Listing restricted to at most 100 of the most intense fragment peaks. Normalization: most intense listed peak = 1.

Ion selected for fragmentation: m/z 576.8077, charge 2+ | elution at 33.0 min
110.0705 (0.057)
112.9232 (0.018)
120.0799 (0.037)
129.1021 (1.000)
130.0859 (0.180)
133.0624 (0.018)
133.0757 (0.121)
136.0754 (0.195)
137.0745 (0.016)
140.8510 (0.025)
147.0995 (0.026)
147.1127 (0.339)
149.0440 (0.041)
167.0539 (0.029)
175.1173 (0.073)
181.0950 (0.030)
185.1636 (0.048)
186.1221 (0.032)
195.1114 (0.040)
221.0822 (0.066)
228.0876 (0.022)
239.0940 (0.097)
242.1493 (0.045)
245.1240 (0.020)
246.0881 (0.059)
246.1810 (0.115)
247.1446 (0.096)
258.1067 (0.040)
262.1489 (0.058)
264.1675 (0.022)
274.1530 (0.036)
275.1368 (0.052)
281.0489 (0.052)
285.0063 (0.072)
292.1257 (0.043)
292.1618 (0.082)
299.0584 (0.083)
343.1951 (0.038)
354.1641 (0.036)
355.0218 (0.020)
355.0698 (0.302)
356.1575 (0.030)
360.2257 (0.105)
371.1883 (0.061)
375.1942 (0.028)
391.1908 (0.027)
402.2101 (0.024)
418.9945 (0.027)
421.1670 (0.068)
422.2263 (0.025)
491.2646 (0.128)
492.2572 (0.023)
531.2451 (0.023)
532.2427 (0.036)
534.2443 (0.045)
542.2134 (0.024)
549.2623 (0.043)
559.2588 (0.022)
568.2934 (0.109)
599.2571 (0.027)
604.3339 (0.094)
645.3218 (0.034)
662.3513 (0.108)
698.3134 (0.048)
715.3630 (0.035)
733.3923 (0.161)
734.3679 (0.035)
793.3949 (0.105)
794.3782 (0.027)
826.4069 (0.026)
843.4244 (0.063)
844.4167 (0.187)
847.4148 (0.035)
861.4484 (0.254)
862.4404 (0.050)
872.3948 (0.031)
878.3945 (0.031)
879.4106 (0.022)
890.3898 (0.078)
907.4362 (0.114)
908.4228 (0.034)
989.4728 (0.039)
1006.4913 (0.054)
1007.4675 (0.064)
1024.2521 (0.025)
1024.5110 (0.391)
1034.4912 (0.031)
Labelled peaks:
  147.1127 y1+
  246.1810 y2+
  360.2257 y3+
  491.2646 y4+
  733.3923 y6+
  861.4484 y7+
  1024.5110 y8+
  292.1618 b2+
  549.2623 b4+
  275.1368 b4++
  662.3513 b5+
  793.3949 b6+
  907.4362 b7+
  1006.4913 b8+
  129.1021 y1-H2O+
  130.0859 y1-NH3+
  343.1951 y3-NH3+
  844.4167 y7-NH3+
  422.2263 y7-H2O++
  274.1530 b2-H2O+
  402.2101 b3-H2O+
  532.2427 b4-NH3+
  645.3218 b5-NH3+
  989.4728 b8-NH3+
  264.1675 a2+
  568.2934 parent-NH3++
  246.0881 internal-MN
  258.1067 internal-QE
  136.0754 imm Y
Interpretation: KYQELMNVK
Probability correct: 99%
Precursor error: -0.0 ppm; Bonds covered: 8 of 8; From protein: Keratin, type II cytoskeletal 80 (KRT80, Q6KB66); Protein's organism: Homo sapiens; Stretches of unproven order: none

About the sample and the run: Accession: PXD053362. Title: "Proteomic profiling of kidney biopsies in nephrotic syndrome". The sample comes from Homo sapiens. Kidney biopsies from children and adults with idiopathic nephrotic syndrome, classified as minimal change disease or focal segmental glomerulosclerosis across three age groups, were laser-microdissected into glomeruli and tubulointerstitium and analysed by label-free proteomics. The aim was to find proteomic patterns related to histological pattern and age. The sample: material: laser-microdissected kidney biopsy tissue (FFPE); clinical group: idiopathic nephrotic syndrome. Protein cleavage by trypsin. Setup: Orbitrap Exploris 480, HCD.